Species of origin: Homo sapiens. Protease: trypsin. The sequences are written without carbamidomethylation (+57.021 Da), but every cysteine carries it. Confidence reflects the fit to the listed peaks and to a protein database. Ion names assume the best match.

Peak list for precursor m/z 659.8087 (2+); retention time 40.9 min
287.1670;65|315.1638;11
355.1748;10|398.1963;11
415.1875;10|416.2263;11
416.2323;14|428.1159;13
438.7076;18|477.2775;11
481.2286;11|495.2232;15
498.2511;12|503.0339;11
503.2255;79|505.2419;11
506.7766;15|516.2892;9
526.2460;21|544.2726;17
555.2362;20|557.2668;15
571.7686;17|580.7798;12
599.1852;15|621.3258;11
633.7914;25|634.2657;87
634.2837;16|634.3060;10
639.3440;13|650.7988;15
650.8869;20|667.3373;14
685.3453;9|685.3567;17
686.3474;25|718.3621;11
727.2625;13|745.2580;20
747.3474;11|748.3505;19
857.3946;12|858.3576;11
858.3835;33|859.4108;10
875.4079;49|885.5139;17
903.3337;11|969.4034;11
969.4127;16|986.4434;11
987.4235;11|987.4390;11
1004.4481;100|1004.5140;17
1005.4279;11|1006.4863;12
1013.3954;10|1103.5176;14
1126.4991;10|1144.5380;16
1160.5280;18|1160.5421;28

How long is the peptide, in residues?
Residues: 11.

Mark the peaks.
y3+ +Y(+79.97)IK (503.2255) | y4+ +M (634.2657) | y5+ +L (747.3474) | y6+ +Q (875.4079) | y7+ +E (1004.4481) | y8+ +V (1103.5176) | y9+ +G (1160.5421) | y9++ (580.7798) | b4+ (315.1638) | b7+ +EQL (685.3567) | y6-NH3+ (858.3835) | y7-H2O+ (986.4434) | y7-NH3+ (987.4235) | y9-H2O++ (571.7686) | b6-NH3+ (555.2362) | b7-H2O+ (667.3373) | prec-H2O++ (650.7988) | y7-H2O+ isotope (987.4390)

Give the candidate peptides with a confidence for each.
SAGVEQLMY(+79.97)IK
ID confidence: confident, 99%
Lower-ranked matches: none found

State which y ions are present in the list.
y3, y4, y5, y6, y7, y8 and y9.

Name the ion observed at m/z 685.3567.
It is b7+ at m/z 685.3567: the first 7 residues (SAGVEQL), charge 1+.

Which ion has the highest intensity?
The identity of the m/z 1004.4481 peak is y7+: the last 7 residues (EQLMYIK), charge 1+.